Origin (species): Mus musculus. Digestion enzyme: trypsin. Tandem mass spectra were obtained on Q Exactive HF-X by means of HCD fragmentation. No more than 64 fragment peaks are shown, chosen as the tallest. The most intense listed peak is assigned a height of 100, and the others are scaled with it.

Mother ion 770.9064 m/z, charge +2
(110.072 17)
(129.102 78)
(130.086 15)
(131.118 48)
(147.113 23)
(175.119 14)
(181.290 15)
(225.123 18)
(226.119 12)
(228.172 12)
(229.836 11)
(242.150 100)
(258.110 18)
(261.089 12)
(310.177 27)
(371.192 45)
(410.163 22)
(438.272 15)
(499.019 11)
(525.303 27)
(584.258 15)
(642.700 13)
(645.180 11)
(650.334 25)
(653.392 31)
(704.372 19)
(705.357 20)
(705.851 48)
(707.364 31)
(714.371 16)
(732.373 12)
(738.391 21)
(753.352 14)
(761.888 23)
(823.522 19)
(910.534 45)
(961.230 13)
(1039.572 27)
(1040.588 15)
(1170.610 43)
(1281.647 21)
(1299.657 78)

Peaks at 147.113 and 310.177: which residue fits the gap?
The interval measures 163.064 and matches tyrosine (Y), residue mass 163.063.

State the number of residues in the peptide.
It has 13 residues.

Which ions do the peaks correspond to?
147.11,y1
310.18,y2
438.27,y3
525.30,y4
653.39,y5
910.53,y8
1039.57,y9
1170.61,y10
1299.66,y11
650.33,y11++
714.37,y12++
242.15,b2
371.19,b3
129.10,y1-H2O
130.09,y1-NH3
1281.65,y11-H2O
705.36,y12-H2O++
705.85,y12-NH3++
225.12,b2-NH3
228.17,int VK
258.11,int QE
261.09,int EM

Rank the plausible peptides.
LQEMESAVKSKYK, probability 99%

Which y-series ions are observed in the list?
y1, y2, y3, y4, y5, y8, y9, y10, y11 and y12.

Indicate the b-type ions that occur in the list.
b2 and b3.